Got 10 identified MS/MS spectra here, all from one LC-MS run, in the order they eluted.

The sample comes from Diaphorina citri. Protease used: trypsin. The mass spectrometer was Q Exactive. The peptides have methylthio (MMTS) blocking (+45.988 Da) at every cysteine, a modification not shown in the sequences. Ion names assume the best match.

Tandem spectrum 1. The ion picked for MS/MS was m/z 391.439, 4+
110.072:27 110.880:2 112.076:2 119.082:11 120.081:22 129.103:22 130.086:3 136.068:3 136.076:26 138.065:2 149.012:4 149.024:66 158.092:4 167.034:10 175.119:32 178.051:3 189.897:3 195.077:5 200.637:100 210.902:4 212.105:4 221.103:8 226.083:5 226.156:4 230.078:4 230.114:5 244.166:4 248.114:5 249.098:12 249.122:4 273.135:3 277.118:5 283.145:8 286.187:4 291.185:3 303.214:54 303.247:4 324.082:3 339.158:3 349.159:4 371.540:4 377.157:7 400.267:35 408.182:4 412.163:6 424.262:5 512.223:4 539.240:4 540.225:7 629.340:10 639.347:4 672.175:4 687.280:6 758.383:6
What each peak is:
175.119	y1
303.214	y2
400.267	y3
200.637	y3^2
629.340	y5
758.383	y6
230.114	b2
158.092	y1-NH3
286.187	y2-NH3
212.105	b2-H2O
226.156	int PK
230.078	int ND
249.122	int FE-CO
277.118	int FE
110.072	Imm-H
120.081	Imm-F
136.076	Imm-Y
Peptide: TQQHYFENDPKR
P(correct): 0.99
Bonds covered: 6 of 11; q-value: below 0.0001; From protein: Alpha-1,4 glucan phosphorylase (LOC103512907, A0A1S4EG36); Precursor neutral mass: 1561.727 Da; Order not fixed by the main ion series: T1-Q2, Q3-F6, N8-D9

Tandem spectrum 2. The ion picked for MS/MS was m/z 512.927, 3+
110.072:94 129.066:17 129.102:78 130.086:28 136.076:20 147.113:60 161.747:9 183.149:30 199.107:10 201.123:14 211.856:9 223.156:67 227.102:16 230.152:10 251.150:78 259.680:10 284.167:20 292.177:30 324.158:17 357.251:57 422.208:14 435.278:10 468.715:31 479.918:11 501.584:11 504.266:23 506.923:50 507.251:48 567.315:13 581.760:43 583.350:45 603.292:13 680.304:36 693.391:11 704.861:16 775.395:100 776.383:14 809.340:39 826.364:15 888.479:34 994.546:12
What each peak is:
147.113	y1
357.251	y3
583.350	y5
292.177	y5^2
704.861	y12^2
826.364	b7
129.102	y1-H2O
130.086	y1-NH3
693.391	y6-H2O
422.208	b4-NH3
680.304	b6-NH3
809.340	b7-NH3
468.715	b8-H2O^2
581.760	b10-H2O^2
506.923	parent-H2O^3
507.251	parent-NH3^3
199.107	int PE-CO
227.102	int PE
324.158	int PEP
Peptide: QGPREEEQPEPIK
P(correct): 0.90
Bonds covered: 5 of 12; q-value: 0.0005; From protein: Titin (LOC103518851, A0A3Q0JD23); Precursor neutral mass: 1535.759 Da; Order not fixed by the main ion series: G2-E7, P9-E10, P11-I12

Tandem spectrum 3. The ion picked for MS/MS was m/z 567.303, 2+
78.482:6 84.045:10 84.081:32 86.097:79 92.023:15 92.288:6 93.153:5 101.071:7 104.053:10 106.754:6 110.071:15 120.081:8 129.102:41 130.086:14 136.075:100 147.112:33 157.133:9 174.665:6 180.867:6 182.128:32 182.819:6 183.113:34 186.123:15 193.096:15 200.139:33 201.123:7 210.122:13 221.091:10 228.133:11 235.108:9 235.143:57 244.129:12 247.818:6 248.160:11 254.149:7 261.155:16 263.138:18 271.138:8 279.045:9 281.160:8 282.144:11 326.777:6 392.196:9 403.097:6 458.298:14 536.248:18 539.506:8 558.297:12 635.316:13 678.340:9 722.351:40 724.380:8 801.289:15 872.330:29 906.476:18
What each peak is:
147.112	y1
261.155	y2
392.196	y3
536.248	y5
635.316	y6
722.351	y7
906.476	y9
228.133	b2
129.102	y1-H2O
130.086	y1-NH3
244.129	y2-NH3
210.122	b2-H2O
281.160	b3-H2O
282.144	b3-NH3
101.071	a1
200.139	a2
558.297	parent-H2O^2
84.045	Imm-Q-NH3
84.081	Imm-K-NH3
86.097	Imm-L/I
104.053	Imm-M
Peptide: QVALSVGSMNK
P(correct): 0.99
Bonds covered: 7 of 10; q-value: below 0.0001; From protein: Gelsolin-like (LOC103504813, A0A1S4E792); Precursor neutral mass: 1132.591 Da; Order not fixed by the main ion series: Q1-V2, A3-L4, G7-S8

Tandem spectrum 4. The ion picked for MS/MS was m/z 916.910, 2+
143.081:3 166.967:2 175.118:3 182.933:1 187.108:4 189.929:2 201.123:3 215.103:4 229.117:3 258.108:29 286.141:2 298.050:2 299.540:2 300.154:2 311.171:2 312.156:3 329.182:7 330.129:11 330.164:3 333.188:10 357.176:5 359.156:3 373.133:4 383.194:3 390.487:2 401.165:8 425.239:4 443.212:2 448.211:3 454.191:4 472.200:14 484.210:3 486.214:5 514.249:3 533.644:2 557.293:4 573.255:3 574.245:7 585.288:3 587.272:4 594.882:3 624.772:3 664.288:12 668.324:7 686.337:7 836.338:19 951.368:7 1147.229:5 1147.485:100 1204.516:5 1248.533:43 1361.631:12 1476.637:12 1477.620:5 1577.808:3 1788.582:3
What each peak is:
175.118	y1
333.188	y3
448.211	y4
664.288	y6
836.338	y8
951.368	y9
1147.485	y11
574.245	y11^2
1248.533	y12
624.772	y12^2
1476.637	y14
143.081	b2
258.108	b3
357.176	b4
472.200	b5
585.288	b6
686.337	b7
454.191	b5-H2O
668.324	b7-H2O
329.182	a4
557.293	a6
187.108	int DV-CO
201.123	int DI-CO
215.103	int DV
229.117	int DI
286.141	int ADV
312.156	int PVD
330.129	int DVD
330.164	int DIT
401.165	int ADVD
443.212	int DVDI
Peptide: AADVDITPVDGDSEDASR
P(correct): 0.99
Bonds covered: 12 of 17; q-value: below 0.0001; From protein: Heat shock protein 83 (LOC103508055, A0A1S3CZA5); Precursor neutral mass: 1831.805 Da; Order not fixed by the main ion series: P8-V9, G11-D12, S13-E14, A16-S17

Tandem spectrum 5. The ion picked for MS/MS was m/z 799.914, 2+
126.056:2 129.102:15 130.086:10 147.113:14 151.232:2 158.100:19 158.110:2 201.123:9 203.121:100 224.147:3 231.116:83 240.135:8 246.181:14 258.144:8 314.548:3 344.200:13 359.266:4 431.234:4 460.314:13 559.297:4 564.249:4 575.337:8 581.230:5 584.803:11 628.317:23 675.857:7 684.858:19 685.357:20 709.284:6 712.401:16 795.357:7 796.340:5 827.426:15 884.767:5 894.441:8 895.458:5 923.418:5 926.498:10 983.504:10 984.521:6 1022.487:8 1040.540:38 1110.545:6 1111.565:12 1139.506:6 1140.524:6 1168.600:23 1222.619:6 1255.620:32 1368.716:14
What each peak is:
147.113	y1
246.181	y2
359.266	y3
460.314	y4
575.337	y5
712.401	y6
827.426	y7
926.498	y8
983.504	y9
1040.540	y10
1111.565	y11
1168.600	y12
584.803	y12^2
1255.620	y13
628.317	y13^2
1368.716	y14
684.858	y14^2
231.116	b2
344.200	b3
431.234	b4
559.297	b6
1139.506	b12
129.102	y1-H2O
130.086	y1-NH3
675.857	y14-H2O^2
203.121	a2
201.123	int LS
240.135	int LSG-H2O
258.144	int LSG
685.357	y14^2 13C
Peptide: MVLSGAGGVDHDTLVK
P(correct): 0.99
Bonds covered: 14 of 15; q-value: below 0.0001; From protein: Mitochondrial-processing peptidase subunit beta (LOC103512280, A0A1S3D669); Precursor neutral mass: 1597.813 Da; Order not fixed by the main ion series: M1-V2

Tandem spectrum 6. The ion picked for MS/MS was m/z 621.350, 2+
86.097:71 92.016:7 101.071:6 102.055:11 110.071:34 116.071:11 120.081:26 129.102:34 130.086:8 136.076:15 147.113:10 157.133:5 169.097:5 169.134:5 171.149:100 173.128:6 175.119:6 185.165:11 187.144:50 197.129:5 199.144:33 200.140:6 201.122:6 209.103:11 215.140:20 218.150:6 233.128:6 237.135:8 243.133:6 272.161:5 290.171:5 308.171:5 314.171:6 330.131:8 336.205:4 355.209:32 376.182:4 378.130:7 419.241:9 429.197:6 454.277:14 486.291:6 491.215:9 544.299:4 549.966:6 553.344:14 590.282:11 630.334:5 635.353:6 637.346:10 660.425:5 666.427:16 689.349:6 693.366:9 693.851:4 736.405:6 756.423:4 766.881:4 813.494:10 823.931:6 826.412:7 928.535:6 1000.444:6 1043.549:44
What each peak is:
147.113	y1
218.150	y2
355.209	y3
454.277	y4
553.344	y5
666.427	y6
813.494	y7
1043.549	y9
199.144	b2
314.171	b3
429.197	b4
689.349	b6
129.102	y1-H2O
130.086	y1-NH3
200.140	y2-H2O
201.122	y2-NH3
171.149	a2
209.103	int HA
237.135	int VH
308.171	int VHA
330.131	int VDD
336.205	int VVH
378.130	int DDF
491.215	int DDFI
86.097	Imm-L/I
110.071	Imm-H
120.081	Imm-F
Peptide: VVDDFIVVHAK
P(correct): 0.99
Bonds covered: 9 of 10; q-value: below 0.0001; From protein: Alpha-crystallin A chain-like (LOC103512951, A0A1S3D7B6); Precursor neutral mass: 1240.685 Da; Order not fixed by the main ion series: none

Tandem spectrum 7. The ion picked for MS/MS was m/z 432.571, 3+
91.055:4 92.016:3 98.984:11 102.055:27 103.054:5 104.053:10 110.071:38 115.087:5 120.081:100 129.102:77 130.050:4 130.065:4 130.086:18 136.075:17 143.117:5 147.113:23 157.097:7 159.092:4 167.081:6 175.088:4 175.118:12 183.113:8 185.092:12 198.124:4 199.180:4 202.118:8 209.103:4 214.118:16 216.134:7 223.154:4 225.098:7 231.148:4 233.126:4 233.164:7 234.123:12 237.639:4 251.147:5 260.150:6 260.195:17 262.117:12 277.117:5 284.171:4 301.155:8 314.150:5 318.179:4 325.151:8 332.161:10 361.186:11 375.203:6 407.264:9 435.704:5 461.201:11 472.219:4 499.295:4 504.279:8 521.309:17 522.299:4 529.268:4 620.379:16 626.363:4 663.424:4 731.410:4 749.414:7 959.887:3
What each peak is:
147.113	y1
260.195	y2
407.264	y3
521.309	y4
620.379	y5
749.414	y6
216.134	b2
157.097	b3^2
129.102	y1-H2O
130.086	y1-NH3
504.279	y4-NH3
731.410	y6-H2O
198.124	b2-H2O
529.268	b5-H2O
314.150	int PSF-H2O
332.161	int PSF
361.186	int VNF
375.203	int NFI
461.201	int PSFE
102.055	Imm-E
120.081	Imm-F
Peptide: SKPSFEVNFIK
P(correct): 0.99
Bonds covered: 8 of 10; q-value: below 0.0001; From protein: LOW QUALITY PROTEIN: complement component 1 Q subcomponent-binding protein, mitochondrial (LOC103510846, A0A1S3D3Y4); Precursor neutral mass: 1294.691 Da; Order not fixed by the main ion series: S1-K2, S4-F5

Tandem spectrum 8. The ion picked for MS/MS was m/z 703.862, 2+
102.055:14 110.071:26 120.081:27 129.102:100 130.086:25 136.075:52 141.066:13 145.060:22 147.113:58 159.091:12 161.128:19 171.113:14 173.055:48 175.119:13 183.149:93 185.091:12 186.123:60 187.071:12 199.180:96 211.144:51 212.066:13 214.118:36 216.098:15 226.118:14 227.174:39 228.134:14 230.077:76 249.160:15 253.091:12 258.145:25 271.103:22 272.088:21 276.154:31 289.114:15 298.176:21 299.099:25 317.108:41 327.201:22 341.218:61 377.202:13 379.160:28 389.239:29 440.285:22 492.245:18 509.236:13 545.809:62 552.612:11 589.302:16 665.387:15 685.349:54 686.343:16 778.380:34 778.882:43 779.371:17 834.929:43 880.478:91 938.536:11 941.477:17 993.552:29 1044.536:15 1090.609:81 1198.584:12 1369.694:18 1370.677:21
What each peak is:
147.113	y1
276.154	y2
389.239	y3
665.387	y5
880.478	y7
993.552	y8
1090.609	y9
545.809	y9^2
173.055	b2
230.077	b3
317.108	b4
129.102	y1-H2O
130.086	y1-NH3
258.145	y2-H2O
212.066	b3-H2O
299.099	b4-H2O
509.236	b6-H2O
145.060	a2
289.114	a4
298.176	int SPI
379.160	int SQY
492.245	int ISQY
102.055	Imm-E
136.075	Imm-Y
Peptide: DGGSPISQYIIEK
P(correct): 0.99
Bonds covered: 9 of 12; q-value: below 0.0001; Precursor neutral mass: 1405.709 Da; Order not fixed by the main ion series: D1-G2, S7-Q8, Y9-I10

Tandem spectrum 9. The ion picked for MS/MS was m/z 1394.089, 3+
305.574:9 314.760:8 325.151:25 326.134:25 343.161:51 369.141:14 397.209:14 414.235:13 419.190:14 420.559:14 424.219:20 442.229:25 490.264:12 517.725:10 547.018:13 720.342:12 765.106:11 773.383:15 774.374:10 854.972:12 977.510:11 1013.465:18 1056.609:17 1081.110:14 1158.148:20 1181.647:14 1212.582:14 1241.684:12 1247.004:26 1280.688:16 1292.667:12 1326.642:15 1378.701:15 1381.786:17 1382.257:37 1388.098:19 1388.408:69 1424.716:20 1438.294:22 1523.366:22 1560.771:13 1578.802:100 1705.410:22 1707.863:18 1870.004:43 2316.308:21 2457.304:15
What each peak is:
490.264	y5
720.342	y7
1212.582	y11
1424.716	y13
1578.802	y15
1158.148	y22^2
1381.786	y26^2
1438.294	y27^2
1523.366	y29^2
1870.004	y36^2
343.161	b3
442.229	b4
773.383	b7
1560.771	y15-H2O
325.151	b3-H2O
326.134	b3-NH3
424.219	b4-H2O
2457.304	b24-NH3
414.235	a4
1388.098	parent-H2O^3
1388.408	parent-NH3^3
419.190	int PSFS
Peptide: QVDVPSFSGAFGILPNHVPTLAILKPGVITVYETEGASQK
P(correct): 0.90
Bonds covered: 12 of 39; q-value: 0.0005; From protein: ATP synthase F(1) complex subunit delta, mitochondrial (LOC103511460, A0A3Q0J2R9); Precursor neutral mass: 4179.245 Da; Order not fixed by the main ion series: Q1-D3, P5-F7, S8-F11, G12-I13, P15-V18, P19-K25, P26-G27, V28-I29, T30-E33, T34-E35, G36-K40

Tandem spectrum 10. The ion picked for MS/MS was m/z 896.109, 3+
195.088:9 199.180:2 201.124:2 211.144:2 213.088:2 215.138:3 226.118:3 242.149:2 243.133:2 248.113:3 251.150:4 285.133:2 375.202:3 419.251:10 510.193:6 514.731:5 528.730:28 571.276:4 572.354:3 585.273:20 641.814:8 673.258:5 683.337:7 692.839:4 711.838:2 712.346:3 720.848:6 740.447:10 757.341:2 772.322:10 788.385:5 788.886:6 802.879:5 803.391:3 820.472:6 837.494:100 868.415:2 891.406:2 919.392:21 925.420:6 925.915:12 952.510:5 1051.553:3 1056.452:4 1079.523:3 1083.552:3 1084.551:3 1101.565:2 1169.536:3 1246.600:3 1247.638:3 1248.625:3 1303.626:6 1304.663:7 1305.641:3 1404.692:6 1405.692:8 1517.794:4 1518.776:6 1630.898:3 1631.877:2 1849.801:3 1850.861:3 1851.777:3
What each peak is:
572.354	y5
740.447	y7
837.494	y8
419.251	y8^2
952.510	y9
1083.552	y10
1404.692	y13
1517.794	y14
195.088	b2
510.193	b5
673.258	b6
772.322	b7
919.392	b8
1056.452	b9
528.730	b9^2
1169.536	b10
585.273	b10^2
641.814	b11^2
720.848	b13^2
1849.801	b16
925.420	b16^2
820.472	y8-NH3
248.113	b3-H2O
683.337	b12-H2O^2
711.838	b13-H2O^2
213.088	int DP
215.138	int LT
226.118	int PAG
242.149	int QI
251.150	int HL
285.133	int FH
712.346	b13-H2O^2 13C
925.915	b16^2 13C
1084.551	y10 13C
1405.692	y13 13C
Peptide: HGAEDYVFHLLTGYMDPPAGVQIR
P(correct): 0.99
Bonds covered: 14 of 23; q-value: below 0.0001; From protein: Cytochrome c1, heme protein, mitochondrial (LOC103514702, A0A1S4EI60); Precursor neutral mass: 2685.305 Da; Order not fixed by the main ion series: H1-G2, A3-D5, T12-G13, P18-A19, G20-R24